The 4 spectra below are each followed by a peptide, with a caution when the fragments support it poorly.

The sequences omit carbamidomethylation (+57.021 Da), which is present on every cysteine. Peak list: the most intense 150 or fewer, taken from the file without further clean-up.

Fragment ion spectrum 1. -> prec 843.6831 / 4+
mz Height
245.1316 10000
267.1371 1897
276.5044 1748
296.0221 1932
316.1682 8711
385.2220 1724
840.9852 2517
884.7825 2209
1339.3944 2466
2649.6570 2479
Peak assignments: 245.13 [b2 +ML], 316.17 [b3 +A]
Potential peptides:
1) MLAVDPFADENNLILHFLINKNDILDM[Oxidation]AR 0.60

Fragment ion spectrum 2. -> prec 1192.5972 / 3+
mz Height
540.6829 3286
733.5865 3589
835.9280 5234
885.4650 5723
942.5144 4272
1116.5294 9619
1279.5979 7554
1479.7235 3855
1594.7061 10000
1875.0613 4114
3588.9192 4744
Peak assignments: 1116.53 [y10], 1279.60 [y11 +Y], 1594.71 [y14 +DEA], 835.93 [b15++], 885.47 [b16++ +V]
Potential peptides:
1) KDAVELLDRLDDSSLVLVDEAYADFSSYSLAR 0.60

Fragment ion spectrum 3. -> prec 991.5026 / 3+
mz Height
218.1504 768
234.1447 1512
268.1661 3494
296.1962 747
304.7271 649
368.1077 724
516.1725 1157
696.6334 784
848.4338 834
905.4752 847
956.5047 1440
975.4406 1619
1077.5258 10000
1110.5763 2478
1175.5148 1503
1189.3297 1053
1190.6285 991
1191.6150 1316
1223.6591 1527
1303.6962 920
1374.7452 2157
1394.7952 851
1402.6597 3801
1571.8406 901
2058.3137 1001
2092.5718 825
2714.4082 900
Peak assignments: 218.15 [y2 +AK], 905.48 [y9], 1077.53 [y11 +GD], 1190.63 [y12 +L], 1303.70 [y13 +I], 1374.75 [y14 +A], 975.44 [b9], 1175.51 [b11 +AE], 1402.66 [b13 +IN], 268.17 [int(PVA)]
Potential peptides:
1) M[Oxidation]AGEKEAELAEINPVAILGDGSMLALDAK 0.90

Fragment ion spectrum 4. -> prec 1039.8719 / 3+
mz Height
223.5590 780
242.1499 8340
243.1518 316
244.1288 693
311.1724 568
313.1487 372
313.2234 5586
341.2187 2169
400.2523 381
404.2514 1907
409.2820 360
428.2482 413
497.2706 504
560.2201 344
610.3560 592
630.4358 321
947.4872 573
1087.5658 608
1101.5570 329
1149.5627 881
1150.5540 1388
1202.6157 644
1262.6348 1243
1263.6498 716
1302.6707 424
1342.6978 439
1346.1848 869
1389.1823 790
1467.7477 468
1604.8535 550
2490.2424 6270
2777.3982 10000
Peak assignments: 404.25 [y3 +KEK], 947.49 [y8], 1149.56 [y10 +SD], 1262.63 [y11 +I], 1604.85 [y14 +DKV], 2490.24 [y23], 2777.40 [y26 +SSI], 1389.18 [y26++], 242.15 [b3 +ALG], 341.22 [b4 +V], 428.25 [b5 +S], 497.27 [b6-H2O], 610.36 [b7-H2O], 313.22 [a4], 244.13 [int(DK)], 243.15 [b3 M+1]
Potential peptides:
1) ALGVSSISDDELAAALDKVISDNMAQVKEK 0.90

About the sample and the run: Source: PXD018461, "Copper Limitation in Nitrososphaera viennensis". The sample was taken from Nitrososphaera viennensis EN76. Digestion: trypsin. Mass spectrometer used: Q Exactive Plus. Note that fragments of known charge are reported as if singly charged.